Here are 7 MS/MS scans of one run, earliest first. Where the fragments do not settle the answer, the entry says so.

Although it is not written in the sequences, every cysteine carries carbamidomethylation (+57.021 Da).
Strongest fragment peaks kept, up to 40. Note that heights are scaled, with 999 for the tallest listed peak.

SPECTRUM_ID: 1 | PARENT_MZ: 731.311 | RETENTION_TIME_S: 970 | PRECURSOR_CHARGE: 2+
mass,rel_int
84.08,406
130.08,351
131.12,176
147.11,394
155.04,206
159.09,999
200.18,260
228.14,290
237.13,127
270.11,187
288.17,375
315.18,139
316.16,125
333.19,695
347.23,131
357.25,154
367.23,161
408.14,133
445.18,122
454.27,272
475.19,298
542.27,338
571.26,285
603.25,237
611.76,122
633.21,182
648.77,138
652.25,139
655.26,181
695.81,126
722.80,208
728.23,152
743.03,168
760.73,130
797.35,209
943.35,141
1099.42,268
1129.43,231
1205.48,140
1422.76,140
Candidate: no confident match

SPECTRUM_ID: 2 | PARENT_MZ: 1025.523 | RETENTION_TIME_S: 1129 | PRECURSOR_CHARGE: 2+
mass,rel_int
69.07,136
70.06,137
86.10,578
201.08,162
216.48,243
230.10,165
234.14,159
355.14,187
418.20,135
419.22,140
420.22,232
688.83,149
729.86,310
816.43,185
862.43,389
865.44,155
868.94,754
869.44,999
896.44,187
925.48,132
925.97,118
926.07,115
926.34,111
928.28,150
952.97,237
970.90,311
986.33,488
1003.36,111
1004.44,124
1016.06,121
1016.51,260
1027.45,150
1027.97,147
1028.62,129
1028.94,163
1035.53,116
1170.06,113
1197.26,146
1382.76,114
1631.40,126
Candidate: AEIPPCKEETNLIIVSSK and a sodium ion in place of a proton (+21.982 Da), position not fixed by the fragments, low
Ions assigned:
m/z 234.14: y2
m/z 1382.76: y12
m/z 868.94: y15++
m/z 925.48: y16++
m/z 201.08: b2
m/z 865.44: b15++
m/z 1016.51: parent-H2O++
m/z 70.06: immonium P
m/z 86.10: immonium L/I
m/z 869.44: y15++ iso1

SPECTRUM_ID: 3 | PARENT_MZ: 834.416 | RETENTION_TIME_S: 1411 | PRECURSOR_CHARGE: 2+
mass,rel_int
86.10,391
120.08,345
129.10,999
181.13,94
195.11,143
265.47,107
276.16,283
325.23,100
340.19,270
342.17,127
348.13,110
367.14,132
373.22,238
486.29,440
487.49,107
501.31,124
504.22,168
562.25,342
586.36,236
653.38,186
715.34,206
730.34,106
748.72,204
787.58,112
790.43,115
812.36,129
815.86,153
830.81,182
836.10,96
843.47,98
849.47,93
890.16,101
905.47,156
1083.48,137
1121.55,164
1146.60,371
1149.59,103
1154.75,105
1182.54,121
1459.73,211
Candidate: (fo)-MSFKPVYSDVPIEK, very low
Ions assigned:
m/z 486.29: y4
m/z 1146.60: y10
m/z 1083.48: b9
m/z 1182.54: b10
m/z 504.22: b4-H2O
m/z 340.19: int(PIE)
m/z 562.25: int(PVYSD)
m/z 86.10: immonium L/I
m/z 120.08: immonium F

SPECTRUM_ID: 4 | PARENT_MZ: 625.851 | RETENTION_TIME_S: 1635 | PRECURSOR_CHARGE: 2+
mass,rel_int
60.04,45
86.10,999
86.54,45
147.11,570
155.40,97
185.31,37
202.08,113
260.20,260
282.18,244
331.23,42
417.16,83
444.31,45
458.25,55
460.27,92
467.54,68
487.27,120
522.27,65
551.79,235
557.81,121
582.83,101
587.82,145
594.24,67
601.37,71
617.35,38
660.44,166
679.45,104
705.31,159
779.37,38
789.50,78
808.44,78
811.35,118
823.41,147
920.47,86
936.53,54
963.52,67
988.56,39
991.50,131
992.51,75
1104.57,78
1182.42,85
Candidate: SNIEEVLLALK and a sodium ion in place of a proton (+21.982 Da), position not fixed by the fragments, fairly high
Ions assigned:
m/z 147.11: y1
m/z 260.20: y2
m/z 331.23: y3
m/z 444.31: y4
m/z 936.53: y8
m/z 202.08: b2
m/z 920.47: b8
m/z 991.50: b9
m/z 1104.57: b10
m/z 460.27: y8-NH3++
m/z 60.04: a1
m/z 617.35: parent-NH3++
m/z 86.10: immonium L/I

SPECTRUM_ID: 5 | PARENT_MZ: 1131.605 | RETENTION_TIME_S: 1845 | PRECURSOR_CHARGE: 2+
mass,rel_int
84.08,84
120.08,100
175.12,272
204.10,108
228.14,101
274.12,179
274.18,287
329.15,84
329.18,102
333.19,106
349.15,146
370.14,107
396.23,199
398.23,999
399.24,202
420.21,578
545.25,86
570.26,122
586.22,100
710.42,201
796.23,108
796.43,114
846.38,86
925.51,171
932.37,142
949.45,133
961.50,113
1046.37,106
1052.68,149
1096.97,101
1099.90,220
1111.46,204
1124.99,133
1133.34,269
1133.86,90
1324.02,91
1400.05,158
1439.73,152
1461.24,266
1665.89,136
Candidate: TVQGYLIQILADQSLPPEVR, carrying a sodium ion in place of a proton (+21.982 Da) at an undetermined site, low
Ions assigned:
m/z 175.12: y1
m/z 274.18: y2
m/z 710.42: y6
m/z 925.51: y8
m/z 329.18: b3
m/z 1665.89: b15

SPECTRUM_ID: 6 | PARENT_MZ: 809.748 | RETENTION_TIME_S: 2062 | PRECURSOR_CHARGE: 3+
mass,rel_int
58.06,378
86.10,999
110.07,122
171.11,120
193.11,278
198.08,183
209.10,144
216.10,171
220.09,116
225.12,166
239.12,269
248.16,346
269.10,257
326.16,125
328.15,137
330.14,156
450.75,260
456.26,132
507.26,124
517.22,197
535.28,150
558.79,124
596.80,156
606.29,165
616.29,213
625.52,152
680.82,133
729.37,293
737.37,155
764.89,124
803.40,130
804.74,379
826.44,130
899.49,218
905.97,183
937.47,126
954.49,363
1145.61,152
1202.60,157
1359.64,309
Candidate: HMTFVIGINTNMIQAGLEAHTK with an M+1 precursor, fairly high
Cleavages seen: 12 of 21; Order not fixed by the main ion series: H1-M2, T3-F4, G7-I8, T10-M12, A15-E18, T21-K22
Ions assigned:
m/z 248.16: y2
m/z 193.11: y3++
m/z 456.26: y4
m/z 826.44: y8
m/z 954.49: y9
m/z 905.97: y17++
m/z 269.10: b2
m/z 517.22: b4
m/z 616.29: b5
m/z 729.37: b6
m/z 899.49: b8
m/z 507.26: b9++
m/z 1359.64: b12
m/z 937.47: y9-NH3
m/z 606.29: b11-NH3++
m/z 803.40: parent-H2O+++
m/z 171.11: int(IG)
m/z 209.10: int(AH)
m/z 330.14: int(NTN)
m/z 86.10: immonium L/I
m/z 110.07: immonium H

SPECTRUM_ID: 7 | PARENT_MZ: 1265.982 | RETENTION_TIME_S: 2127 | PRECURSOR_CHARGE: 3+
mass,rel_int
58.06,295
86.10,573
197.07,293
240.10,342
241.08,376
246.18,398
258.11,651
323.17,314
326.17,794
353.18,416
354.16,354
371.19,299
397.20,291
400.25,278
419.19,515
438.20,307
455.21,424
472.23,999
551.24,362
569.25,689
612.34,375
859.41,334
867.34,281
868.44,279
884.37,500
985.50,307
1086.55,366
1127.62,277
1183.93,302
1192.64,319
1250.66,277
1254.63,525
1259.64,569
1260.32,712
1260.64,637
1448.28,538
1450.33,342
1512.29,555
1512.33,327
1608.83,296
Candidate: QELTNWEIAQTVLVALHSSSPTQEVMEEATLIVK with an M+1 precursor, very low / QELTN(deam)WEIAQTVLVALHSSSPTQEVMEEATLIVK, very low / QELTNWEIAQ(deam)TVLVALHSSSPTQEVMEEATLIVK, very low / QELTNWEIAQTVLVALHSSSPTQ(deam)EVMEEATLIVK, very low
Ions assigned (first sequence):
m/z 246.18: y2
m/z 1512.29: y28++
m/z 258.11: b2
m/z 371.19: b3
m/z 472.23: b4
m/z 240.10: b2-H2O
m/z 241.08: b2-NH3
m/z 353.18: b3-H2O
m/z 354.16: b3-NH3
m/z 455.21: b4-NH3
m/z 569.25: b5-NH3
m/z 884.37: b7-NH3
m/z 1608.83: b14-NH3
m/z 1259.64: parent-H2O+++
m/z 86.10: immonium L/I

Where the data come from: The proteins underwent trypsin digestion. The data were collected using CID fragmentation.